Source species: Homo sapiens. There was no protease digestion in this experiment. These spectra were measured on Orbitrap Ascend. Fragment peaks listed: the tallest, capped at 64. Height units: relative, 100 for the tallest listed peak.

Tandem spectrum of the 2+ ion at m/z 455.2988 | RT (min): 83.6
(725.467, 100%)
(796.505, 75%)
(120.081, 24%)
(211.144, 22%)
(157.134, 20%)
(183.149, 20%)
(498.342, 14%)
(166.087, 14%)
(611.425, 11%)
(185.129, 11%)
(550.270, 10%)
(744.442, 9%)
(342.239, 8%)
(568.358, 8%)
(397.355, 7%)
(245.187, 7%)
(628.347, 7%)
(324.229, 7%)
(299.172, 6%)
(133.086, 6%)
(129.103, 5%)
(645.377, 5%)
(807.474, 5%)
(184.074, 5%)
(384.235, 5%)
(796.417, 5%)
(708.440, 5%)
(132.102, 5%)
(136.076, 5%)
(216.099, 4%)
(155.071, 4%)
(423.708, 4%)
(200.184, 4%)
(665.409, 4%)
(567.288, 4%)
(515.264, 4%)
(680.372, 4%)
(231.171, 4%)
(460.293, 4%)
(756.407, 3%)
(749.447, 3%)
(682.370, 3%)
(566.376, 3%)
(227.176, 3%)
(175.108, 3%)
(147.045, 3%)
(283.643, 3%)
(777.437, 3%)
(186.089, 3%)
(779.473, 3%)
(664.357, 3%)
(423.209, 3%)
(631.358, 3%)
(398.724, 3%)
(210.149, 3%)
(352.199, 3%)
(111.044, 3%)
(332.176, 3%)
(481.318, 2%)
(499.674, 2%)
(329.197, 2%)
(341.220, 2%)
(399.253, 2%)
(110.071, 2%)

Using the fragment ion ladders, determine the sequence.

The precursor m/z of 455.2988 at charge 2+ translates to a neutral mass of 908.583 Da.

y series, C-terminal residue first, counted from water plus a proton (19.018):
y1 132.102: +113.084 = L/I
y2 245.187: +113.085 = L/I
y3 342.239: +97.052 = P
y4 498.342: +156.103 = R
y5 611.425: +113.083 = L/I
y6 725.467: +114.042 = N
y7 796.505: +71.038 = A
Final y -> MH+: 113.09 = L/I

With a proton (1.007) as the starting point, the b ladder from the N-terminus reads:
b2 185.129: +184.122 = a gap that fits A + L/I (order open)
b3 299.172: +114.043 = N
b5 568.358: +269.186 = a gap that fits L/I + R (order open)
b6 665.409: +97.051 = P
From: last b ion; to: whole peptide (MH+ - H2O); difference: 226.17 = tentatively L/I + L/I

The peptide assignment is LANLRPLL, for which the calculated mass is 908.581 Da. The mass differences alone cannot distinguish L from I.

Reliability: 99%
Annotated peaks:
- 725.47: y6
- 796.51: y7
- 211.14: internal PL
- 157.13: a2
- 183.15: internal PL-CO
- 498.34: y4
- 611.43: y5
- 185.13: b2
- 342.24: y3
- 568.36: b5
- 245.19: y2
- 324.23: y3-H2O
- 299.17: b3
- 384.24: internal NLR
- 708.44: y6-NH3
- 132.10: y1
- 665.41: b6
- 227.18: y2-H2O
- 186.09: internal AN
- 779.47: y7-NH3
- 481.32: y4-NH3